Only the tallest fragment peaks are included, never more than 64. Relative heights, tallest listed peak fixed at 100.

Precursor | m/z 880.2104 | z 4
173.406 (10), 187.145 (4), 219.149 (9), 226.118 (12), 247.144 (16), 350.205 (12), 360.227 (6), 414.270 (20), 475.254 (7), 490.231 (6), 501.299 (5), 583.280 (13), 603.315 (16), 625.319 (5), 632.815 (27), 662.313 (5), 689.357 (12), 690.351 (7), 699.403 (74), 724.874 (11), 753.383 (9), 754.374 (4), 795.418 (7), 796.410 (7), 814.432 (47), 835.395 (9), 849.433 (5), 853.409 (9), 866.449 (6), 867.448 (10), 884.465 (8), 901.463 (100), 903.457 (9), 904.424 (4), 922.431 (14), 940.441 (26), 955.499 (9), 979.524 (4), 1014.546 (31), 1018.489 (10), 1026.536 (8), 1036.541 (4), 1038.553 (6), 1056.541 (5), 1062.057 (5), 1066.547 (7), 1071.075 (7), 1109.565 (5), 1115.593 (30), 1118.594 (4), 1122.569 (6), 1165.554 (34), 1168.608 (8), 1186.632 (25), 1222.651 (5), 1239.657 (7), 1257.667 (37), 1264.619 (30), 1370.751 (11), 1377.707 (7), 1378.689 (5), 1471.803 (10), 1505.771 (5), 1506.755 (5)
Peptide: FVIDGASYSPQVLAGLNWQTIAATLSDPTSPVAK
Estimated probability: 0.99
Molecular formula: C160H249N39O50; Calculated monoisotopic mass: 3516.8141 Da; Error: -0.4 ppm; Matched intensity: 74%; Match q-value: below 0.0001; Source protein: DUF929 domain-containing protein (FEAC_12650, A0A0D8FV04); Species: Ferrimicrobium acidiphilum; Neutral mass: 3516.812 Da; Order not shown by the fragments: F1-V2, G5-A6, P10-Q11, A14-G15, L16-Q19, P28-T29, P31-K34
Peaks accounted for: y9 901.463 | y7 699.403 | y8 814.432 | y13 1257.667 | b11 1165.554 | y10 1014.546 | y11 1115.593 | b12 1264.619 | b9 940.441 | y12 1186.632 | y4 414.270 | b6 603.315 | b2 247.144 | b9-H2O 922.431 | y7 2+ 350.205 | int. PQ 226.118 | y14 1370.751 | y15 1471.803 | b8 853.409 | a2 219.149 | b8-H2O 835.395 | y17-H2O 2+ 884.465 | y20-H2O 2+ 1026.536 | b7 690.351 | y21 2+ 1071.075 | b4 475.254 | y13-H2O 1239.657 | b13 1377.707 | b3 360.227 | b15 1505.771 | y21-H2O 2+ 1062.057 | y5 501.299 | y22-H2O 2+ 1118.594

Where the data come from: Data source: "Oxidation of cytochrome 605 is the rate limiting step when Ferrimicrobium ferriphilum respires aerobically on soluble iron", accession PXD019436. The sample derives from Ferrimicrobium acidiphilum DSM 19497. Conditions of this sample: strain: DSM 19497; material: cells. The proteins had been digested by trypsin. Acquisition: HCD on Orbitrap Fusion.